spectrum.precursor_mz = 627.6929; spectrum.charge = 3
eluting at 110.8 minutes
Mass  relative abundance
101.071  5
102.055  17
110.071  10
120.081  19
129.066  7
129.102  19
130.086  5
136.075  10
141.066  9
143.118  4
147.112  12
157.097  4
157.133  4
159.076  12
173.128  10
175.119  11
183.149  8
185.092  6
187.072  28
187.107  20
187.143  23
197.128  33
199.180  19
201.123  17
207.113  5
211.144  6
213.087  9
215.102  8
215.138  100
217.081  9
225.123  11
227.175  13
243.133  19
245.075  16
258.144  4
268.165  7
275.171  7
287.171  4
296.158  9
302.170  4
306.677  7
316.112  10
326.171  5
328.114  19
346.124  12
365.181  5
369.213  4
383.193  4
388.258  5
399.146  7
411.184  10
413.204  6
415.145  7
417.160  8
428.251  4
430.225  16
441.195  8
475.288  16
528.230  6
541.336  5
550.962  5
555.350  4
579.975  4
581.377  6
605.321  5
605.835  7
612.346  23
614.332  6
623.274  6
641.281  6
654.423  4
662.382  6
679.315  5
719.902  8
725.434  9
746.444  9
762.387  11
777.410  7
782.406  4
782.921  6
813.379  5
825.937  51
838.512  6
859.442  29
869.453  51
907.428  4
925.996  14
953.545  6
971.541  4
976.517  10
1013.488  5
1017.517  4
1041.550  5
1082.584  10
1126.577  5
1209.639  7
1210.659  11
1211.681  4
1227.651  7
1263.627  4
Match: IIISAGVPLGTPGATNMIR, 90%
Molecular formula: C83H145N23O24S
Monoisotopic mass: 1880.0554 Da
Precursor error: +0.8 ppm
Explained intensity: 12%
Observed mass: 1880.057 Da
Matched peaks: 175.119 = y1; 199.180 = a2; 227.175 = b2; 430.225 = y8++; 555.350 = b6; 605.321 = y12-H2O++; 614.332 = y12++; 654.423 = b7; 762.387 = y7; 859.442 = y8; 1017.517 = y10; 1209.639 = y12-H2O; 1227.651 = y12
Looks chimeric with: EIADETLSPDDLKEDLIHSLQK (4+), giving 147.112 = y1; 243.133 = b2; 275.171 = y2; 388.258 = y3; 475.288 = y4; 612.346 = y5; 725.434 = y6; 838.512 = y7; 953.545 = y8; 1082.584 = y9

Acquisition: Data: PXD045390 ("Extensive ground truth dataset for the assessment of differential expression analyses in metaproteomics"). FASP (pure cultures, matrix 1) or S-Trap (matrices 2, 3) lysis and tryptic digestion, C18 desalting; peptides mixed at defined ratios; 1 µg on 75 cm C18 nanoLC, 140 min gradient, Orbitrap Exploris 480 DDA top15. Digestion was done with trypsin. Fragment spectra were generated by HCD and measured on Orbitrap Exploris 480.